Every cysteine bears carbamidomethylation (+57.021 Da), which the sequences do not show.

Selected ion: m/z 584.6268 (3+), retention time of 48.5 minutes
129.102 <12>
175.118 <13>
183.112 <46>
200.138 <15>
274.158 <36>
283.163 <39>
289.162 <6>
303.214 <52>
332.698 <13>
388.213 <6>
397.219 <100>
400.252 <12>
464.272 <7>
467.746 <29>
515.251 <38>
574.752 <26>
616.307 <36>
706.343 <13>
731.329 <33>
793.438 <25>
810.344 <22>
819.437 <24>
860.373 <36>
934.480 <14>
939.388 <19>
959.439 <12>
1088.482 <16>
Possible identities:
1. RIGHTVEVQ[+0.9840]DTPENR (prob. 0.99)
Modifications: deamidation on Q9
Chemical formula: C72H118N24O27
Calculated monoisotopic mass: 1750.8598 Da
Precursor error: -0.7 ppm
Intensity explained: 59%
Cleavages seen: 10 of 14
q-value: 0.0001
From protein: Large ribosomal subunit protein uL30 (rpmD, Q88QL7)
Organism: Pseudomonas putida
Residues the ladder does not order: R1-H4, P12-E13
Peak labels: y1 175.118 | y2 289.162 | y4 515.251 | y5 616.307 | y6 731.329 | y7 860.373 | y8 959.439 | y9 1088.482 | b4 464.272 | b5^2 283.163 | b6^2 332.698 | b7 793.438 | b7^2 397.219 | b5-18^2 274.158 | b7-18^2 388.213

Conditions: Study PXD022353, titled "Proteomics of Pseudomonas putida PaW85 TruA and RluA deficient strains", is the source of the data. Source organism: Pseudomonas putida KT2440. Sample details: strain: PaW85 (KT2440 isogenic); material: whole cells; genotype: rluA deletion; medium: M9 glucose + casamino acids; time: mid-log phase. For digestion, trypsin was used. What were the spectra measured on? LTQ Orbitrap XL.